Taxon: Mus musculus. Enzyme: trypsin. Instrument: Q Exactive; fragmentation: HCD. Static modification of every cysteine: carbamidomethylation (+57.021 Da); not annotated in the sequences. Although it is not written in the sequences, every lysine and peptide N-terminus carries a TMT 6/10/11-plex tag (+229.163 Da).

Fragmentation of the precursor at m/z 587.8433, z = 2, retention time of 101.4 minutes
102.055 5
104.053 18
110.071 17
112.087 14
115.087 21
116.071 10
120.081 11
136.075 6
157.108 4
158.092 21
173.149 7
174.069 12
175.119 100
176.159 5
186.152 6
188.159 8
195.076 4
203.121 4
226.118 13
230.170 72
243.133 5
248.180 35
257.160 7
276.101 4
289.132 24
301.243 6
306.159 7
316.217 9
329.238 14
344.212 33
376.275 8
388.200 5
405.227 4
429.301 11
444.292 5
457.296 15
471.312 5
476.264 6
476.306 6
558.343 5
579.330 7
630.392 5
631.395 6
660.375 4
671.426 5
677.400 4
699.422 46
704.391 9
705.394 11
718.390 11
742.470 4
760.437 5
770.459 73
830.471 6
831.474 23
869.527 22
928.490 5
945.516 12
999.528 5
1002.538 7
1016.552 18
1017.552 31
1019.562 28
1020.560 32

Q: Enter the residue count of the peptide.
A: 8 residues in total.

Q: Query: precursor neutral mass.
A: Computed: 1173.672 Da. Method: (m/z − 1.00728) × 2.

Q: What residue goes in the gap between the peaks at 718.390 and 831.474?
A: The spacing of 113.084 matches leucine or isoleucine (L/I), whose residue mass is 113.084.

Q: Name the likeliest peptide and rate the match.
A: NIELAVMR, 99%

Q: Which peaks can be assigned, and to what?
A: imm(E) 102.055; imm(M) 104.053; imm(R-NH3) 112.087; y1-H2O 157.108; y1-NH3 158.092; y1 175.119; intact tag 230.170; IE internal 243.133; y2-NH3 289.132; y2 306.159; a1 316.217; b1 344.212; y3-NH3 388.200; y3 405.227; a2 429.301; b2 457.296; y4 476.264; a3 558.343; precursor-NH3^2 579.330; a4 671.426; b4 699.422; y6 718.390; b5 770.459; y7 831.474; b6 869.527

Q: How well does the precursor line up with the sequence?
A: m/z (calc) = 587.8444; error = -1.9 ppm.

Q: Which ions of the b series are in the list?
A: b1, b2, b4, b5 and b6.